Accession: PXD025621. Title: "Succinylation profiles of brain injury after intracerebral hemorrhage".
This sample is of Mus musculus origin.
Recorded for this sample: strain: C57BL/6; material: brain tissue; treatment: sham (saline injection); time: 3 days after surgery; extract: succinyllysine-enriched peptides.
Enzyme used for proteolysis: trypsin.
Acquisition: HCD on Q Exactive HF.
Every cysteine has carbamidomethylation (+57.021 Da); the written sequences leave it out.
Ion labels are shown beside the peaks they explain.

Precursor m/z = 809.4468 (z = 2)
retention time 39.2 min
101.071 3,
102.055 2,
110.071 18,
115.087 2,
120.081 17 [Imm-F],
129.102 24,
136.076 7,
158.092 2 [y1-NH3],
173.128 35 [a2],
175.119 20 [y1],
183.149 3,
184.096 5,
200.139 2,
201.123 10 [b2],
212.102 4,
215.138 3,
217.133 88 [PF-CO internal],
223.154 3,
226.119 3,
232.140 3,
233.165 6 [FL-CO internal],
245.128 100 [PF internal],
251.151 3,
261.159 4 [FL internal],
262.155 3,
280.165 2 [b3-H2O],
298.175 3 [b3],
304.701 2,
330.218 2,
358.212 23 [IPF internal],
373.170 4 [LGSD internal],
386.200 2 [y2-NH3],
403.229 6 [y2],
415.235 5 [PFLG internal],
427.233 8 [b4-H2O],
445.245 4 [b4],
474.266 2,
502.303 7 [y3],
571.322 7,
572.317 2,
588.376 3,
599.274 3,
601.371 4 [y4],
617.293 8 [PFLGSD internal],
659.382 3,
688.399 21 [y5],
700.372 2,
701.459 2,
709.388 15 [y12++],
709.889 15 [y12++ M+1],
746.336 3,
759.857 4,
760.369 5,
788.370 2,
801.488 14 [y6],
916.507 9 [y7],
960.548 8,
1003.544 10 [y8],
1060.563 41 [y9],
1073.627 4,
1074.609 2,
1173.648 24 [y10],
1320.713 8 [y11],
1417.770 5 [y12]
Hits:
- SIPFLGSDISVVK[Succinyl]R | 90%
Mods: succinylation on K13; Chemical formula: C73H120N18O23; Calculated mass: 1616.8774 Da; Precursor mass error: +1.0 ppm; Share of listed intensity explained: 78%; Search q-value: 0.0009; Protein match: Saccharopine dehydrogenase-like oxidoreductase (Sccpdh, Q8R127); Residues: 245-258; Protein's organism: Mus musculus; Neutral mass: 1616.879 Da; Order not fixed by the main ion series: S1-I2